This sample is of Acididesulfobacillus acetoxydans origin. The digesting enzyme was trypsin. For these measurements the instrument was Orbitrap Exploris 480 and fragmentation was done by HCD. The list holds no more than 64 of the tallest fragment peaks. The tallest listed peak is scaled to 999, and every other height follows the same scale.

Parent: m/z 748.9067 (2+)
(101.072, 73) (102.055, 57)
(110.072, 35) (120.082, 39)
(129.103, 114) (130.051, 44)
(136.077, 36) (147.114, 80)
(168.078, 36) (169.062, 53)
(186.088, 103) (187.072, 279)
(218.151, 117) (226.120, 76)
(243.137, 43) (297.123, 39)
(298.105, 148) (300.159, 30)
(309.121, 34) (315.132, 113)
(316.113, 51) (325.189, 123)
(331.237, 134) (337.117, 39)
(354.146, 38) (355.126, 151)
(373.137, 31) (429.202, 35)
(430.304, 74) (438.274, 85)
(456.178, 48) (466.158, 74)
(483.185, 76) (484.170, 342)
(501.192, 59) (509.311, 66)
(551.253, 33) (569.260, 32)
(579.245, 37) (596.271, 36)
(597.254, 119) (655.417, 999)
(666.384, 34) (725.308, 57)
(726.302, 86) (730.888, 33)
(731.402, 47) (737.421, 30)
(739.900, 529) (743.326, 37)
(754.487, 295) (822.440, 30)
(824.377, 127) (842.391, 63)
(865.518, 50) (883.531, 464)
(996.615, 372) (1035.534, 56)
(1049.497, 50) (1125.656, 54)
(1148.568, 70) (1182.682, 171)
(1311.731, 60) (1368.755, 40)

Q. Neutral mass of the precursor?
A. By the relation M = (m/z − 1.00728) × 2, M is 1495.799 Da.

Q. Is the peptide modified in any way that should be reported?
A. Nope.

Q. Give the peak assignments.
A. 147.114 (y1 +K); 218.151 (y2 +A); 331.237 (y3 +L); 430.304 (y4 +V); 655.417 (y6 +PQ); 754.487 (y7 +V); 883.531 (y8 +E); 996.615 (y9 +I); 1125.656 (y10 +E); 1182.682 (y11 +G); 1311.731 (y12 +E); 1368.755 (y13 +G); 186.088 (b2 +QG); 315.132 (b3 +E); 501.192 (b5 +GE); 743.326 (b7 +IE); 842.391 (b8 +V); 129.103 (y1-H2O); 865.518 (y8-H2O); 168.078 (b2-H2O); 169.062 (b2-NH3); 297.123 (b3-H2O); 298.105 (b3-NH3); 354.146 (b4-H2O); 355.126 (b4-NH3); 483.185 (b5-H2O); 484.170 (b5-NH3); 596.271 (b6-H2O); 597.254 (b6-NH3); 725.308 (b7-H2O); 726.302 (b7-NH3); 824.377 (b8-H2O); 1049.497 (b10-H2O); 1148.568 (b11-H2O); 101.072 (a1); 739.900 (precursor-H2O 2+); 187.072 (int. GE); 226.120 (int. PQ); 243.137 (int. EI); 300.159 (int. GEI); 325.189 (int. VPQ); 373.137 (int. GEGE); 429.202 (int. EGEI); 438.274 (int. PQVL); 509.311 (int. PQVLA); 102.055 (E immonium)

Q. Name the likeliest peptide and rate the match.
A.
1. QGEGEIEVPQVLAK (confidence 0.99)

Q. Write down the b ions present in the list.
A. b2, b3, b5, b7 and b8.

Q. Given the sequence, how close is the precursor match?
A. Since the calculated m/z is 748.9014, the error works out to +7.1 ppm.